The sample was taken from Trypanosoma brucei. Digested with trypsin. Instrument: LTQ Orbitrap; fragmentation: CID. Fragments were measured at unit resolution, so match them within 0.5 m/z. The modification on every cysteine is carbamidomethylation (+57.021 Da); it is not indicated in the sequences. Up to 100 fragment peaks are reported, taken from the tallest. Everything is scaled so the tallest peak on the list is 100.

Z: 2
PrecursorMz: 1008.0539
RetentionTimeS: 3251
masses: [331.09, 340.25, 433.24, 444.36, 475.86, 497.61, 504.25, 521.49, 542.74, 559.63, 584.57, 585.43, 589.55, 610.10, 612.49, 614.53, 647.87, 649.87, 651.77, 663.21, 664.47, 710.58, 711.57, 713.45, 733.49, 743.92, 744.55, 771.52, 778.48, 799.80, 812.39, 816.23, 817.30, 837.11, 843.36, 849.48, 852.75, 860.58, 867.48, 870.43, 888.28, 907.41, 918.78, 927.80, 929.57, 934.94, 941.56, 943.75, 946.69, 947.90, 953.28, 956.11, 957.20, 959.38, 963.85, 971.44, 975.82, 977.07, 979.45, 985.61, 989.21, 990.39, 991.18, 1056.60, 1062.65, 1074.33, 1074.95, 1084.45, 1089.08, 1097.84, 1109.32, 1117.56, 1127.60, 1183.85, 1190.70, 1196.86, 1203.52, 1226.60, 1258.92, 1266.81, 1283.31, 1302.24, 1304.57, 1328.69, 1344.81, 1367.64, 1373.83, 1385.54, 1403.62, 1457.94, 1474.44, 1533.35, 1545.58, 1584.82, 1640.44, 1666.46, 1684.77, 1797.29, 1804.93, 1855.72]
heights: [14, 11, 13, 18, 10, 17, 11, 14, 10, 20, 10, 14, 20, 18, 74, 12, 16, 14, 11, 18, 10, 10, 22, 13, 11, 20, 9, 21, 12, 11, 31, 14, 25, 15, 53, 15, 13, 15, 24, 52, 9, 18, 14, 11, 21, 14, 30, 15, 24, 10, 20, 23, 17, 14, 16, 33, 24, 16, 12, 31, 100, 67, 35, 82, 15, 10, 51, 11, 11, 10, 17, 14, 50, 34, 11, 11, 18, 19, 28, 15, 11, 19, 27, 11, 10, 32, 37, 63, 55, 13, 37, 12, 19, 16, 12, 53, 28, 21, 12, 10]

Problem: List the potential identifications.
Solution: TPLTGATFVADETVPALLAK
ID confidence: high

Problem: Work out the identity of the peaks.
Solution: 331.09 = y3, 444.36 = y4, 612.49 = y6, 711.57 = y7, 771.52 = b8-H2O, 812.39 = y8, 860.58 = a9, 870.43 = b9-H2O, 888.28 = b9, 941.56 = y9, 959.38 = b10, 1056.60 = y10, 1074.33 = b11, 1127.60 = y11, 1203.52 = b12, 1226.60 = y12, 1304.57 = b13, 1373.83 = y13, 1403.62 = b14, 1474.44 = y14, 1584.82 = y16-H2O, 1684.77 = b17

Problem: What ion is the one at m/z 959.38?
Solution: The signal at m/z 959.38 is annotated b10: the first 10 residues (TPLTGATFVA), charge 1+.

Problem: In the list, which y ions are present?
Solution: y3, y4, y6, y7, y8, y9, y10, y11, y12, y13 and y14.

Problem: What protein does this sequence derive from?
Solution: Pre-mRNA-processing factor 19 (30J2.70, Q585U7), residues 56 to 75.

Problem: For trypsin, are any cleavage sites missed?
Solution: None.